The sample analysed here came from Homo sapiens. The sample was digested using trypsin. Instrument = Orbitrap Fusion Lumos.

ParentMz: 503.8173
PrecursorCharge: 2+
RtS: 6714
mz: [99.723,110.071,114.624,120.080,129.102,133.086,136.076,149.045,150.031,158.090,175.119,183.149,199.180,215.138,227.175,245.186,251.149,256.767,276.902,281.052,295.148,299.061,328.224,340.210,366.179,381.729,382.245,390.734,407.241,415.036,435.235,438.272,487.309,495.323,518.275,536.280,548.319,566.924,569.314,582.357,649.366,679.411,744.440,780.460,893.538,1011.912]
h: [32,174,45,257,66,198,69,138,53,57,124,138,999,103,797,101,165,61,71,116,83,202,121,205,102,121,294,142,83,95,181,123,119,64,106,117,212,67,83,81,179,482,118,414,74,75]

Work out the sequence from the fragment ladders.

A precursor at m/z 503.8173 with charge 2+ means a neutral mass of 1005.620 Da.

y series | from C-terminus | start H2O + H+ (19.018):
y2 245.186: +226.168 = a gap consistent with L/I + L/I
y3 382.245: +137.059 = H
y4 495.323: +113.078 = L/I
y5 582.357: +87.034 = S
y6 679.411: +97.054 = P
y7 780.460: +101.049 = T
y8 893.538: +113.078 = L/I
The gap from the last y ion to the whole peptide (MH+) is 113.09, which corresponds to L/I

The b series is read from the N-terminus and starts from a proton (1.007):
b2 227.175: +226.168 = a gap consistent with L/I + L/I
b3 328.224: +101.049 = T

Putting the steps together: LLTPSLH<gap 226.168>. This is not a full sequence. I and L are not distinguished.

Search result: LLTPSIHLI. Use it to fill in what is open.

226.168 Da is LI, whose residues add up to 226.168.
Total: 1005.622 Da calculated, 1005.620 Da from the precursor.

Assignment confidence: 99%
Matched peaks: y2 at 245.186 | y3 at 382.245 | y4 at 495.323 | y5 at 582.357 | y6 at 679.411 | y6²⁺ at 340.210 | y7 at 780.460 | y7²⁺ at 390.734 | y8 at 893.538 | b2 at 227.175 | b3 at 328.224 | b7²⁺ at 381.729 | b8²⁺ at 438.272 | b7-H2O at 744.440 | a2 at 199.180 | int LT at 215.138 | int IH at 251.149 | int PSIH at 435.235 | int PSIHL at 548.319 | H immonium at 110.071